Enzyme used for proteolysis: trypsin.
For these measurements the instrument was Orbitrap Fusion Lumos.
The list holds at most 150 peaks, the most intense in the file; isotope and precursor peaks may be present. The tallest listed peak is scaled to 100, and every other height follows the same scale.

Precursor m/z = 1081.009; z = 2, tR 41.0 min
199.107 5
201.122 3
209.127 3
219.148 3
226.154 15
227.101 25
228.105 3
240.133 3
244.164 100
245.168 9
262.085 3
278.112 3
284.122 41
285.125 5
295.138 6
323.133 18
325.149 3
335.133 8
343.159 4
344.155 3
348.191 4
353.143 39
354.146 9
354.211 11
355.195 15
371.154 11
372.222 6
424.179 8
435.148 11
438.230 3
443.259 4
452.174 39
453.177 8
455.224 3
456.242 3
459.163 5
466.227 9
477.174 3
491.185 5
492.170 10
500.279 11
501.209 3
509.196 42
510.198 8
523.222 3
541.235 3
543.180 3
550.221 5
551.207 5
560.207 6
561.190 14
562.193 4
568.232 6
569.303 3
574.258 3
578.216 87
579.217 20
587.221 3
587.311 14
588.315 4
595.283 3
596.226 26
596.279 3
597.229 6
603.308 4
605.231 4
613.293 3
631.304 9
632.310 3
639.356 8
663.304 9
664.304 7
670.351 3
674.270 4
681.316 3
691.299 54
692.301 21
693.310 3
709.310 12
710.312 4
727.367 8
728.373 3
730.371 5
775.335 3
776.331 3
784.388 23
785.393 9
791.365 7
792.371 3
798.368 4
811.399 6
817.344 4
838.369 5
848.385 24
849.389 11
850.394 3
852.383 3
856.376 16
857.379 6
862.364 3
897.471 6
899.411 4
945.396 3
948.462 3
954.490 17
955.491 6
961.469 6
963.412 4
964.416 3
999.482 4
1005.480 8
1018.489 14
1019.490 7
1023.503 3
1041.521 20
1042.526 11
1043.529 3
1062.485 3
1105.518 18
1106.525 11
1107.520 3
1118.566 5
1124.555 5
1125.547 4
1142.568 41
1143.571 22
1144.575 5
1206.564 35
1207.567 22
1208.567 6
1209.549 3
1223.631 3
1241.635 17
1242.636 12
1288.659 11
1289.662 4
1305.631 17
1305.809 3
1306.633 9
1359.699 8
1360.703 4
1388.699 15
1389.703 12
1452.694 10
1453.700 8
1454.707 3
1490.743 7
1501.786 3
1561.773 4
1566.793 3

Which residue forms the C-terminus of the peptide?
It is lysine (K).

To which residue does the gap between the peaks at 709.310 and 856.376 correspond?
The separation is 147.066, consistent with phenylalanine (F) at residue mass 147.068.

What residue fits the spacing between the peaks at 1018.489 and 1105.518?
The step is 87.029; serine (S) has residue mass 87.032 and matches it.

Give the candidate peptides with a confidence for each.
[Gln->pyro-Glu]-QNPEGSLFVTSGLGGM[Oxidation]SGAQPK (99%)

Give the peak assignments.
y2: 244.164
y3: 372.222
y4: 443.259
y5: 500.279
y6: 587.311
y8: 791.365
y9: 848.385
y10: 961.469
y11: 1018.489
y12: 1105.518
y13: 1206.564
y14: 1305.631
y15: 1452.694
b3: 323.133
b4: 452.174
b5: 509.196
b6: 596.226
b7: 709.310
b8: 856.376
y2-H2O: 226.154
y3-H2O: 354.211
y3-NH3: 355.195
y6-H2O: 569.303
y8-CH4SO: 727.367
y9-CH4SO: 784.388
y10-CH4SO: 897.471
y11-CH4SO: 954.490
y12-CH4SO: 1041.521
y13-CH4SO: 1142.568
y14-CH4SO: 1241.635
y15-CH4SO: 1388.699
y16-CH4SO: 1501.786
b4-NH3: 435.148
b5-H2O: 491.185
b5-NH3: 492.170
b6-H2O: 578.216
b7-H2O: 691.299
b8-H2O: 838.369
a3: 295.138
a4: 424.179
a6: 568.232
a7: 681.316
internal PE-CO: 199.107
internal SL: 201.122
internal PE: 227.101
internal GGM[Oxidation]: 262.085
internal PEG: 284.122
internal SGAQ: 344.155
internal SLF: 348.191
internal PEGS: 371.154
internal PEGSLF: 631.304
internal PE 13C: 228.105
y2 13C: 245.168
internal PEG 13C: 285.125
b4 13C: 453.177
b5 13C: 510.198
b6-H2O 13C: 579.217
y6 13C: 588.315
b6 13C: 597.229
internal PEGSLF 13C: 632.310
b7-H2O 13C: 692.301
b7-H2O 13C2: 693.310
b7 13C: 710.312
y8-CH4SO 13C: 728.373
y9-CH4SO 13C: 785.393
y8 13C: 792.371
y9 13C: 849.389
y9 13C2: 850.394
b8 13C: 857.379
y11-CH4SO 13C: 955.491
y11 13C: 1019.490
y12-CH4SO 13C: 1042.526
y12-CH4SO 13C2: 1043.529
y12 13C: 1106.525
y12 13C2: 1107.520
y13-CH4SO 13C: 1143.571
y13-CH4SO 13C2: 1144.575
y13 13C: 1207.567
y13 13C2: 1208.567
y14-CH4SO 13C: 1242.636
y14 13C: 1306.633
y15-CH4SO 13C: 1389.703
y15 13C: 1453.700
y15 13C2: 1454.707